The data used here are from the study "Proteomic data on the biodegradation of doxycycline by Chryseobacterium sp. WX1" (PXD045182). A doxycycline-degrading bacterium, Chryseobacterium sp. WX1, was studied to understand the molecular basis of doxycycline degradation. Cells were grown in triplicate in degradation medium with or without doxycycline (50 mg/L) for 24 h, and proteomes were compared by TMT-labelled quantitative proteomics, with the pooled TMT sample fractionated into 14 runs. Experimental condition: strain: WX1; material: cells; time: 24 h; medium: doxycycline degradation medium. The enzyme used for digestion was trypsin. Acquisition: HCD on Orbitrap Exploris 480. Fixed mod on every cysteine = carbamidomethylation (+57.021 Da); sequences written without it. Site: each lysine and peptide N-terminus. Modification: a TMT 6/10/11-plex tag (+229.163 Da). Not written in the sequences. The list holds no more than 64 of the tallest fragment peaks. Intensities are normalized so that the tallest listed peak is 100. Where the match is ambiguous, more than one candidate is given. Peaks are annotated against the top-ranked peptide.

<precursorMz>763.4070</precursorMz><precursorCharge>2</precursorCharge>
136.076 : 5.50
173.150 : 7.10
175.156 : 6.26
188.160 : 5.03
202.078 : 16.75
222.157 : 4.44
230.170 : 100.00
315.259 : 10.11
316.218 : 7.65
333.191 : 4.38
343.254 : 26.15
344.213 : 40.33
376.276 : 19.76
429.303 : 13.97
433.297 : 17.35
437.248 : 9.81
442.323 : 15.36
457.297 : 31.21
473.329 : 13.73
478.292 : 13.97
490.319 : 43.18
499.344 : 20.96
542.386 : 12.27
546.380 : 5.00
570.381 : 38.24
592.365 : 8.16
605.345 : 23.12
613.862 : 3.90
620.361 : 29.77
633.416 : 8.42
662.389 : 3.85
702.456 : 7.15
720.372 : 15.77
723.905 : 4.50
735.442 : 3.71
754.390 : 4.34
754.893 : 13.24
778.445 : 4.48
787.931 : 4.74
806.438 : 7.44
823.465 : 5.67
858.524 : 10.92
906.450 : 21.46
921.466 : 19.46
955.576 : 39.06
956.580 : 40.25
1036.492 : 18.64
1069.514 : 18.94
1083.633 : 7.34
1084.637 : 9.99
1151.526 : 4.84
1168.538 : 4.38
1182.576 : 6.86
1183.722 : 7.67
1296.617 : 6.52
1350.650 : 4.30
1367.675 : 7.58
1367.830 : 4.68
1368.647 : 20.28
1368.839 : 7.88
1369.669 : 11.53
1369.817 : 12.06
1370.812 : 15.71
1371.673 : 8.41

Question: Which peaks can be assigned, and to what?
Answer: 376.276 y1 +K; 490.319 y2 +N; 605.345 y3 +D; 720.372 y4 +D; 906.450 y5 +W; 1069.514 y6 +Y; 344.213 b1 +N; 457.297 b2 +L; 620.361 b3 +Y; 806.438 b4 +W; 921.466 b5 +D; 1036.492 b6 +D; 316.218 a1; 429.303 a2; 592.365 a3; 778.445 a4; 754.893 prec-NH3^2; 136.076 immonium Y; 230.170 intact tag

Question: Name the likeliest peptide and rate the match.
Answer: NLYWDDNK (0.99)